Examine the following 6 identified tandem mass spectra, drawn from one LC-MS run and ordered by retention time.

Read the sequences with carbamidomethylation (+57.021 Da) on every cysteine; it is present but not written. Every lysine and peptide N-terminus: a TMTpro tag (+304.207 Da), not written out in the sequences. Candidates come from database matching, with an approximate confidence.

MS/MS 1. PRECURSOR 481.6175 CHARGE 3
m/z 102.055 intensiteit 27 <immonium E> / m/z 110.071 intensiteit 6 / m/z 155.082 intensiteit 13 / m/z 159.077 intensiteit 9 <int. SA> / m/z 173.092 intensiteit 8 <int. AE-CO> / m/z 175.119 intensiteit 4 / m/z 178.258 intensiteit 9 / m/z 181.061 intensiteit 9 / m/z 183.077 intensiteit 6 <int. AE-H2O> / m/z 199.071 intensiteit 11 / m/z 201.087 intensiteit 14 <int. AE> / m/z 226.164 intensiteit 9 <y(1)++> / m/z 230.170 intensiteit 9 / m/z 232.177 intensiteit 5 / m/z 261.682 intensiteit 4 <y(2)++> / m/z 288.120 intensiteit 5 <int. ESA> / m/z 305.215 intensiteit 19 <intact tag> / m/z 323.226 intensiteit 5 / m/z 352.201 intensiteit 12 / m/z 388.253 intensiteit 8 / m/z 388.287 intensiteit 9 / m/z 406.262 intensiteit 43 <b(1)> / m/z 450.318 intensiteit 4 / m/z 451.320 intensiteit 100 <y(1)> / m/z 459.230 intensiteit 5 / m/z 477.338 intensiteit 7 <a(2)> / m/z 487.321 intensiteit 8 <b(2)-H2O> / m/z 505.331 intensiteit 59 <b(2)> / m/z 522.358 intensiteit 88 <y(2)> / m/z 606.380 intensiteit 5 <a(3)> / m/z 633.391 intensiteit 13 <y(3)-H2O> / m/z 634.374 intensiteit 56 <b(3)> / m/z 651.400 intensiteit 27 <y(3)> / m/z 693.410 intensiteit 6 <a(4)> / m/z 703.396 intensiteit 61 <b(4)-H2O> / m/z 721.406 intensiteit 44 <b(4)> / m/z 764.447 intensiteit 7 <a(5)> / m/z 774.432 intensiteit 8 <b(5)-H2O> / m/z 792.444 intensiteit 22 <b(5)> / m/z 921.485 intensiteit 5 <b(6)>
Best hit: TVESAEAK, probability 99%
Formula: C50[13C]14H109N11[15N]4O21; Calculated monoisotopic mass: 1441.8274 Da; Species: Mus musculus

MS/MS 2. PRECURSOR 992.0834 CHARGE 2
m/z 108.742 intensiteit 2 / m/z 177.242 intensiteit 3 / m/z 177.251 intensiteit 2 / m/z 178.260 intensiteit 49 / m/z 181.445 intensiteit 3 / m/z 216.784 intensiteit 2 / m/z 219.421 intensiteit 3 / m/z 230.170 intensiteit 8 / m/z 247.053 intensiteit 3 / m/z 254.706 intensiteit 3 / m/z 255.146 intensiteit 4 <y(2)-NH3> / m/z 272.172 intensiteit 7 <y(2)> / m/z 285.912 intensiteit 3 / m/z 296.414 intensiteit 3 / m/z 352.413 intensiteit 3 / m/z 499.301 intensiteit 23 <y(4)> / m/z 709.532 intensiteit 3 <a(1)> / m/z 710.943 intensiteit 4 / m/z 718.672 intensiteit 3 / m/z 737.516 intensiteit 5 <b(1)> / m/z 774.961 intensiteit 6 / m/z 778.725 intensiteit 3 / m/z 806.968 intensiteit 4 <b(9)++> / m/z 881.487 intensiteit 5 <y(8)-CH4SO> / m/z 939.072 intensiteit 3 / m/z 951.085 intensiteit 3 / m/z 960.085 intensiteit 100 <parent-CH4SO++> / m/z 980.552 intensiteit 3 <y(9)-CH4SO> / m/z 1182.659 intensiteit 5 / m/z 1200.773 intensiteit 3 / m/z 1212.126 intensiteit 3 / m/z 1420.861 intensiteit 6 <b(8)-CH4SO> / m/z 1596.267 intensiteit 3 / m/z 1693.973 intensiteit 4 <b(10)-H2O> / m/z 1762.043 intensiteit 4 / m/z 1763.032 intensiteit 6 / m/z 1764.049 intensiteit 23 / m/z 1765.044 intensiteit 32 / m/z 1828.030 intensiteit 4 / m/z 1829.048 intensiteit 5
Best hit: KTTVLAM(ox)DQVPR, probability 90%
Formula: C74[13C]14H153N19[15N]4O25S; Calculated monoisotopic mass: 1982.1480 Da

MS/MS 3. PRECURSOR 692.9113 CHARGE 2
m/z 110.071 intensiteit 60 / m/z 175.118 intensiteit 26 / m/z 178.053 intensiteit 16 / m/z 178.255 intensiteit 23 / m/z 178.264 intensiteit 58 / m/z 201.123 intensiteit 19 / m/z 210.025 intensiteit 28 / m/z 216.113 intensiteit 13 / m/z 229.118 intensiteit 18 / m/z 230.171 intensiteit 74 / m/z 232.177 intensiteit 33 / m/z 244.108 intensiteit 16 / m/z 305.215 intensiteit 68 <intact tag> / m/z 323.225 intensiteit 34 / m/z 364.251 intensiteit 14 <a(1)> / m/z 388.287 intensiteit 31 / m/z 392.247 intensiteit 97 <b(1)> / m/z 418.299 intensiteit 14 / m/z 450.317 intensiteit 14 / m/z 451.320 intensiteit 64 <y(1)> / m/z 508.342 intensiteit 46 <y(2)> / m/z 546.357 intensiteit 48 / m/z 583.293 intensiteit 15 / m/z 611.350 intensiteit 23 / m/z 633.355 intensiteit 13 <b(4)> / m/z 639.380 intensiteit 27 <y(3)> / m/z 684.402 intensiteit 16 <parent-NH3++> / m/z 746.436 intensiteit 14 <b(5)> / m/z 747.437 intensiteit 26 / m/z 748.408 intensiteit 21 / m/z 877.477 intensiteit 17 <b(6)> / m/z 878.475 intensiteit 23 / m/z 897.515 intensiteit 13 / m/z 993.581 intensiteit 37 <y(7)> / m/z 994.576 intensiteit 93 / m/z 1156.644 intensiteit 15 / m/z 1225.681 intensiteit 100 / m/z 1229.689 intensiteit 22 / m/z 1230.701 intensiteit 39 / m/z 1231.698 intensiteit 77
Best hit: SPSGLMGK, probability 98%
Formula: C48[13C]14H107N11[15N]4O17S; Calculated monoisotopic mass: 1383.8041 Da; Species: Mus musculus

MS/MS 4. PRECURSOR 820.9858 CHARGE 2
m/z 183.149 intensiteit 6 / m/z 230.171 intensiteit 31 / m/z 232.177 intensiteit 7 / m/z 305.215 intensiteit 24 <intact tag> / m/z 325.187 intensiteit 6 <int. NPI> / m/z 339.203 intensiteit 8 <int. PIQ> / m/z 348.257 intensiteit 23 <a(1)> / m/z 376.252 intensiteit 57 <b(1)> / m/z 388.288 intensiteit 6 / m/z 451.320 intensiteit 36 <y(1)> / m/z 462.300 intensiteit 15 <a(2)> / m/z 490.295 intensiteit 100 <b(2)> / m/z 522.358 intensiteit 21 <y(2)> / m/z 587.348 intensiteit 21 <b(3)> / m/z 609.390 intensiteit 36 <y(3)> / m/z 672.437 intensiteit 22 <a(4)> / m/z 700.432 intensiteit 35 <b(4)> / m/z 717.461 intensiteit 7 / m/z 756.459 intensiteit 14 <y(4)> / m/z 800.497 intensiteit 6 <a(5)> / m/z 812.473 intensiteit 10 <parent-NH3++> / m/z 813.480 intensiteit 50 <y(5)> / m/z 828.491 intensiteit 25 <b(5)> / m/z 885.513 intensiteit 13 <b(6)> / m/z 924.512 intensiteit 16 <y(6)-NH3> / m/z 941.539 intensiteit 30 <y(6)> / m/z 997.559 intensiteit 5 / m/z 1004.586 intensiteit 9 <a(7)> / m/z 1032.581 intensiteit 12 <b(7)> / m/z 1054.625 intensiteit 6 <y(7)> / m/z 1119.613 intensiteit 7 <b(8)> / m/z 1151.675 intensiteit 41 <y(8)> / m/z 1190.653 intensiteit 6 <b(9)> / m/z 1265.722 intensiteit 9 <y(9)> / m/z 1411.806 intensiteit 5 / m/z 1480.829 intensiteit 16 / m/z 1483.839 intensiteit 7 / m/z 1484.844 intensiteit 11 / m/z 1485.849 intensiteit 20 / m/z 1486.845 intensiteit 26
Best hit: ANPIQGFSAK, probability 99%
Formula: C62[13C]14H123N15[15N]4O20; Calculated monoisotopic mass: 1639.9543 Da; Species: Mus musculus

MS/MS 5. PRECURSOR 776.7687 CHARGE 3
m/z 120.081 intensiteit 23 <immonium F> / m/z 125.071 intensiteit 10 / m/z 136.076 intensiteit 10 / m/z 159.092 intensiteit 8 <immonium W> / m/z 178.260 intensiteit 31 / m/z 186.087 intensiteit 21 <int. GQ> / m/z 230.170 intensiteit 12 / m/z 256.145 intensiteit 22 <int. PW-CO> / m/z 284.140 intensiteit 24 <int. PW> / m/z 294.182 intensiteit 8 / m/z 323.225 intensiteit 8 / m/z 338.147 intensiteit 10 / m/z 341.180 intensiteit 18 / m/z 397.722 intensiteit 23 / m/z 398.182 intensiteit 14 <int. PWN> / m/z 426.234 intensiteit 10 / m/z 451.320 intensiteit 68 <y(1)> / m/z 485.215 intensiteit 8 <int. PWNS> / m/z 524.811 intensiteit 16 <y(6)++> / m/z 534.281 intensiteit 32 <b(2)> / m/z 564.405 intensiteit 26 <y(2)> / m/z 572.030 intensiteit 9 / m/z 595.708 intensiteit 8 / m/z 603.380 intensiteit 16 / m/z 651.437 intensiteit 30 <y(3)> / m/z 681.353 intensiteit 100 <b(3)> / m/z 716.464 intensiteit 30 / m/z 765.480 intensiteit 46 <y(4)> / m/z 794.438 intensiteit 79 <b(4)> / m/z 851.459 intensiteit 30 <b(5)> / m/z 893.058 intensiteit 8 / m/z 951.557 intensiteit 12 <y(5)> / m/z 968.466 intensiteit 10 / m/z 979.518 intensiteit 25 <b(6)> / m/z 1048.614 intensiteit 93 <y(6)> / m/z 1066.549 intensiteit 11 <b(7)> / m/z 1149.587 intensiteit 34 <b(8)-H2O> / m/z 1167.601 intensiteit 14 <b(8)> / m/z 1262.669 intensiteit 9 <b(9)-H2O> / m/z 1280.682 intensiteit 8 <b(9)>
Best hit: NDFIGQSTIPWNSLK, probability 99%
Formula: C94[13C]14H168N22[15N]4O30; Calculated monoisotopic mass: 2327.2771 Da; Species: Mus musculus

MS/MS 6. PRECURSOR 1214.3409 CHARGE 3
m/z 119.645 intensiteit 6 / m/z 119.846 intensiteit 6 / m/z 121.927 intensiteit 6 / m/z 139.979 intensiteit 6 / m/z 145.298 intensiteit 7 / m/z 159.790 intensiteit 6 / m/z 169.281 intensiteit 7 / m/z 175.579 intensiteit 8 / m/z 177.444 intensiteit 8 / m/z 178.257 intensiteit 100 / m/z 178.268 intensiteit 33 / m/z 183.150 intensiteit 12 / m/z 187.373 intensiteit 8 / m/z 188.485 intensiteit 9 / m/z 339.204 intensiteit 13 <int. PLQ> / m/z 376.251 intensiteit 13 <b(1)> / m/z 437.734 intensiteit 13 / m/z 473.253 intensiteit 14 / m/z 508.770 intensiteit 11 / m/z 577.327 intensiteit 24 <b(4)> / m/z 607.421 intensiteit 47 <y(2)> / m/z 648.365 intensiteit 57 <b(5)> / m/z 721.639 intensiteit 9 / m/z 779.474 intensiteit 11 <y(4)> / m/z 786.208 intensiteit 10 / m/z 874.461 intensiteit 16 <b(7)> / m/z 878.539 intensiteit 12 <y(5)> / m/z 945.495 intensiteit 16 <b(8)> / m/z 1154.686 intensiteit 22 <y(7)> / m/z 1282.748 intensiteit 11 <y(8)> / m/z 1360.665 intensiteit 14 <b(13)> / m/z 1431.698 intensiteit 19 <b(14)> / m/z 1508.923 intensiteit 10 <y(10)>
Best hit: AGGSAPEAAGSAEAPLQYSLLLQYLVGDKR, probability 90%
Formula: C150[13C]14H264N38[15N]4O50; Calculated monoisotopic mass: 3639.9758 Da; Species: Mus musculus

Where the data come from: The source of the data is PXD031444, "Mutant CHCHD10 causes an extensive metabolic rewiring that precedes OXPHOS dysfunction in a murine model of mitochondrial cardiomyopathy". Sample organism: Mus musculus. Sample details: material: heart. Proteins were subjected to digestion with trypsin. Note that the data were acquired on Orbitrap Fusion Lumos with HCD fragmentation.